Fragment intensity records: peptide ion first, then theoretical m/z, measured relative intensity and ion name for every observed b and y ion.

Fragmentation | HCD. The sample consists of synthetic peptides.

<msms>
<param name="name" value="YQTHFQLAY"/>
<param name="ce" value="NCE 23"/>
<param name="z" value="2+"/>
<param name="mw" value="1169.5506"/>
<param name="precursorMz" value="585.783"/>
<mass>182.081 253.118 292.129 366.202 403.185 459.727 494.261 495.246 530.236 641.329 677.304 778.388 805.363 879.436 918.447 989.484 1007.495</mass>
<y>910 600 90 80 110 500 20 730 40 20 70 20 340 130 780 1000 30</y>
<annotation>"y1" "y2" "b2" "y3" "b6^2" "b7^2" "y4" "b8^2" "b4" "y5" "b5" "y6" "b6" "y7" "b7" "b8" "y8"</annotation>
</msms>

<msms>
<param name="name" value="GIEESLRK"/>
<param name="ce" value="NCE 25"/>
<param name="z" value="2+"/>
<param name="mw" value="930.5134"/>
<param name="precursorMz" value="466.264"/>
<mass>147.113 171.113 300.155 303.214 316.690 381.211 393.211 416.298 429.198 437.753 503.330 516.230 632.373 761.415 785.415</mass>
<y>70 480 120 40 30 670 10 60 40 80 300 10 470 1000 80</y>
<annotation>"y1" "b2" "b3" "y2" "y5^2" "y6^2" "b7^2" "y3" "b4" "y7^2" "y4" "b5" "y5" "y6" "b7"</annotation>
</msms>

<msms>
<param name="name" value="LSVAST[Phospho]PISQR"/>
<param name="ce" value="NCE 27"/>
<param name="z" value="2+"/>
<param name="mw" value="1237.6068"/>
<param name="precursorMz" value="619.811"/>
<mass>175.119 201.123 300.192 371.229 390.210 470.218 519.753 563.269 600.346 781.360 868.392 939.430 1038.498 1125.530</mass>
<y>170 500 180 300 240 240 340 200 1000 100 820 830 210 210</y>
<annotation>"y1" "b2" "b3" "b4" "y3" "y8^2" "y9^2" "y10^2" "y5" "y6" "y7" "y8" "y9" "y10"</annotation>
</msms>

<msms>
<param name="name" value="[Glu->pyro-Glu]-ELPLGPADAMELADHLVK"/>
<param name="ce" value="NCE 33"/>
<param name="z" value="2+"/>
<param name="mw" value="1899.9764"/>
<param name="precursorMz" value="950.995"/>
<mass>147.113 225.123 246.181 322.176 359.265 435.260 492.282 496.324 589.334 611.351 621.313 682.388 705.358 733.869 775.398 790.411 795.472 838.937 846.436 924.515 1055.555 1126.593 1241.620 1312.657 1409.709 1466.731 1579.815</mass>
<y>270 40 260 1000 210 380 530 420 40 240 40 320 470 630 80 60 250 720 110 300 340 370 310 170 440 320 70</y>
<annotation>"y1" "b2" "y2" "b3" "y3" "b4" "b5" "y4" "b6" "y5" "y11^2" "y6" "y13^2" "y14^2" "b8" "y15^2" "y7" "y16^2" "b9" "y8" "y9" "y10" "y11" "y12" "y13" "y14" "y15"</annotation>
</msms>

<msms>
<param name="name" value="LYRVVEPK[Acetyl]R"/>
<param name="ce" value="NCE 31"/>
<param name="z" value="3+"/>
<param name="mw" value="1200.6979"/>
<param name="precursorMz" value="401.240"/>
<mass>175.119 217.132 221.642 266.666 277.155 345.224 433.256 442.277 463.283 532.324 544.814 571.320 631.393 670.388 760.435 769.457</mass>
<y>220 20 140 30 20 90 170 760 220 150 1000 150 160 70 60 60</y>
<annotation>"y1" "b3^2" "y3^2" "b4^2" "b2" "y2" "b3" "y3" "y7^2" "b4" "y8^2" "y4" "b5" "y5" "b6" "y6"</annotation>
</msms>

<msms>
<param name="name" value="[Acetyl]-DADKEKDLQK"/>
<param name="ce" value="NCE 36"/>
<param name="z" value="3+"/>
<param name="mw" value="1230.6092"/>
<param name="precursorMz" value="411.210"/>
<mass>147.113 194.631 229.082 252.145 275.171 316.192 344.109 380.714 388.255 422.688 444.761 479.230 502.275 503.282 537.793 601.246 631.377 760.420 844.368 888.515</mass>
<y>940 20 340 20 370 90 30 60 530 100 760 30 870 860 1000 120 450 570 40 70</y>
<annotation>"y1" "y3^2" "b2" "y4^2" "y2" "y5^2" "b3" "y6^2" "y3" "b7^2" "y7^2" "b8^2" "y8^2" "y4" "y9^2" "b5" "y5" "y6" "b7" "y7"</annotation>
</msms>

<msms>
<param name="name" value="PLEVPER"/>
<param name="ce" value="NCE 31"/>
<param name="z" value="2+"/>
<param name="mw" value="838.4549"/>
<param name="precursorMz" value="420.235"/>
<mass>175.119 211.144 304.162 340.187 401.214 439.255 500.283 629.325 742.409</mass>
<y>270 360 20 190 360 30 420 1000 670</y>
<annotation>"y1" "b2" "y2" "b3" "y3" "b4" "y4" "y5" "y6"</annotation>
</msms>

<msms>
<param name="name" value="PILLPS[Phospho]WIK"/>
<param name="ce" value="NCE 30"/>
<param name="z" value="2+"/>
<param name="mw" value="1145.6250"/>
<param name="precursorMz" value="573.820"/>
<mass>147.113 211.144 260.197 324.228 437.312 446.276 710.327 823.411 936.495 1049.579</mass>
<y>160 1000 90 700 160 110 160 140 470 90</y>
<annotation>"y1" "b2" "y2" "b3" "b4" "y3" "y5" "y6" "y7" "y8"</annotation>
</msms>

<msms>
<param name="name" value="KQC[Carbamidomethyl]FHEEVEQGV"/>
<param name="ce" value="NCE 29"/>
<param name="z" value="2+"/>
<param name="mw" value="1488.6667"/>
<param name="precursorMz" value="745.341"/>
<mass>118.086 175.108 257.161 303.166 415.684 417.191 432.209 480.206 529.740 531.277 564.260 594.261 658.290 660.320 681.293 686.801 701.319 789.362 830.361 926.421 959.404 1058.472 1073.490 1187.515 1233.521 1315.574 1361.579</mass>
<y>140 260 60 390 100 70 110 760 540 40 110 930 1000 20 30 530 360 20 220 100 350 540 40 610 60 50 20</y>
<annotation>"y1" "y2" "b2" "y3" "b6^2" "b3" "y4" "b7^2" "b8^2" "y5" "b4" "b9^2" "b10^2" "y6" "y11^2" "b11^2" "b5" "y7" "b6" "y8" "b7" "b8" "y9" "b9" "y10" "b10" "y11"</annotation>
</msms>